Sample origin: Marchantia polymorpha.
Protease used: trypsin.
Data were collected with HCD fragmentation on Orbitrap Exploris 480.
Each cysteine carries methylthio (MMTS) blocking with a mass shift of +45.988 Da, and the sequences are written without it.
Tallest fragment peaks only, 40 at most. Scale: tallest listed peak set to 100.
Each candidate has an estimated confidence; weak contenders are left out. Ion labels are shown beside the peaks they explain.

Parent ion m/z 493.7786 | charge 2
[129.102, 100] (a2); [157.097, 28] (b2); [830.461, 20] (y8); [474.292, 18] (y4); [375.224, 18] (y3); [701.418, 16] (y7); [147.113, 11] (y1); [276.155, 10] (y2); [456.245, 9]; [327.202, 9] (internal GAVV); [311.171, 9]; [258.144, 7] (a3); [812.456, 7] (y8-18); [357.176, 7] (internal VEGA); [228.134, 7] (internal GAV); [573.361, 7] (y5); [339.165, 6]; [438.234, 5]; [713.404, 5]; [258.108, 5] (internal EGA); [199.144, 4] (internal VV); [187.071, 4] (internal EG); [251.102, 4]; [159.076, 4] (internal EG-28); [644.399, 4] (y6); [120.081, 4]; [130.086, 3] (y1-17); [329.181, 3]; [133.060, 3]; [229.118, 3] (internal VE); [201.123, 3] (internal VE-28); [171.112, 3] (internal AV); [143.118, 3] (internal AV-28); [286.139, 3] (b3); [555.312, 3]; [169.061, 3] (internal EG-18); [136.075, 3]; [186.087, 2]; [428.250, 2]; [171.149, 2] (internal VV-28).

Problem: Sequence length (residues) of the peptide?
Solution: A total of 10 residues.

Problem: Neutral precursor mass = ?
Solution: First m/z − 1.00728, then × 2: 985.543 Da.

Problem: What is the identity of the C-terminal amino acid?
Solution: K, that is, lysine.

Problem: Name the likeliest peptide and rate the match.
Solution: GVEGAVVVEK
ID confidence: very high

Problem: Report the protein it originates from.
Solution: RuBisCO large subunit-binding protein subunit alpha, chloroplastic (AXG93_509s1240, A0A176WBB0), residues 524 to 533.